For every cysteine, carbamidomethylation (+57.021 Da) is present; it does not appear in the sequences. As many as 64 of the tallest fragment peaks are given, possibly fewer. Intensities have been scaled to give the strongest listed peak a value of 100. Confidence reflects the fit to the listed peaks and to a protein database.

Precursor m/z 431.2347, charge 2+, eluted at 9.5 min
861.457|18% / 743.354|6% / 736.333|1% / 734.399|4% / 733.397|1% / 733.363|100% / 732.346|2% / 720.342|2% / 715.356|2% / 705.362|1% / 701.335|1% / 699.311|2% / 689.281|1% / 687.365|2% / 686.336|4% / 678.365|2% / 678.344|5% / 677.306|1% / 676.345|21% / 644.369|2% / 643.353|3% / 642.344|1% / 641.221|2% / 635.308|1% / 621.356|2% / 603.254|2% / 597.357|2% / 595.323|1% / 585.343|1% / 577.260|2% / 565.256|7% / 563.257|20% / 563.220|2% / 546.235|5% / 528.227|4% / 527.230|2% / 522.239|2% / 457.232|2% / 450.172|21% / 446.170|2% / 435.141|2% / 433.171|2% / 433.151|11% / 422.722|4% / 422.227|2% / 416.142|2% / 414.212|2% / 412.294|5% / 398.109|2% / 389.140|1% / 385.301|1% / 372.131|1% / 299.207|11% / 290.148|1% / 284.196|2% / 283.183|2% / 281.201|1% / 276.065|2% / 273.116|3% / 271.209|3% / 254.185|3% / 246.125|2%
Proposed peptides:
1. KGIICDR (0.99)
Molecular formula: C35H64N12O11S | Calculated mass: 860.4538 Da | Cleavages seen: 5 of 6 | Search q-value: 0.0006 | Source protein: DNA-directed RNA polymerase subunit beta' (rpoC, A5FIJ4) | Protein positions: 81-87 | Taxon: Flavobacterium johnsoniae | Peptide ends: one end was not made by the enzyme
Fragment annotation:
| m/z | ion |
|---|---|
| 290.148 | y2 |
| 450.172 | y3 |
| 563.257 | y4 |
| 676.345 | y5 |
| 733.363 | y6 |
| 299.207 | b3 |
| 412.294 | b4 |
| 273.116 | y2-NH3 |
| 433.151 | y3-NH3 |
| 546.235 | y4-NH3 |
| 715.356 | y6-H2O |
| 281.201 | b3-H2O |
| 271.209 | a3 |
| 422.227 | parent-H2O²⁺ |
| 422.722 | parent-NH3²⁺ |
| 861.457 | parent |
| 276.065 | int CD |
| 284.196 | int GII |

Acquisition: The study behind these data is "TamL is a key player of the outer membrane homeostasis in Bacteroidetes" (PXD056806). The biological source of the sample is Flavobacterium johnsoniae. The sample: medium: CYE medium. Enzymatic digestion was performed using trypsin. Spectra from timsTOF Pro.